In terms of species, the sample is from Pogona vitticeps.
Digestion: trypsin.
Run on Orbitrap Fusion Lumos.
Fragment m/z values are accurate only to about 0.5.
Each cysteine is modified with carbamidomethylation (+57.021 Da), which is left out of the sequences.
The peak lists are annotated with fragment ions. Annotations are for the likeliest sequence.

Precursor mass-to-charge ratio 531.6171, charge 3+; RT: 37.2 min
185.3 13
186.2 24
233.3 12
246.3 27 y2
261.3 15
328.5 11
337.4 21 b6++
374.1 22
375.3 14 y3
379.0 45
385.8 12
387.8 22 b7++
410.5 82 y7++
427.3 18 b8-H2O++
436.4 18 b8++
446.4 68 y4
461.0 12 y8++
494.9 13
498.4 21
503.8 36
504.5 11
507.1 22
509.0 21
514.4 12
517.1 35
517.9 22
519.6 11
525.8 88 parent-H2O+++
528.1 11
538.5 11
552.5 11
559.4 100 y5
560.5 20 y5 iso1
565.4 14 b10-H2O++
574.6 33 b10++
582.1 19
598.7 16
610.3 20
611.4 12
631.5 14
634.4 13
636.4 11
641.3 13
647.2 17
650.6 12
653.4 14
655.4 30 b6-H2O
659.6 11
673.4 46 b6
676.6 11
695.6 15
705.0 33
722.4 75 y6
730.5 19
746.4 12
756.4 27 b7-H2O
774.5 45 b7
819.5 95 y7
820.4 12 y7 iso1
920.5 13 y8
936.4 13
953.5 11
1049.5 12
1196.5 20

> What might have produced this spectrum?
VRSKSDTPYLAEAR 99%

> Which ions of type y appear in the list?
y2, y3, y4, y5, y6, y7 and y8.

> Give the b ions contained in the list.
b6, b7, b8 and b10.

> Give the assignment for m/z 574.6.
The identity of the m/z 574.6 peak is b10++: the first 10 residues (VRSKSDTPYL), charge 2+.

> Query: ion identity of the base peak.
m/z 559.4: y5, the last 5 residues (LAEAR), charge 1+.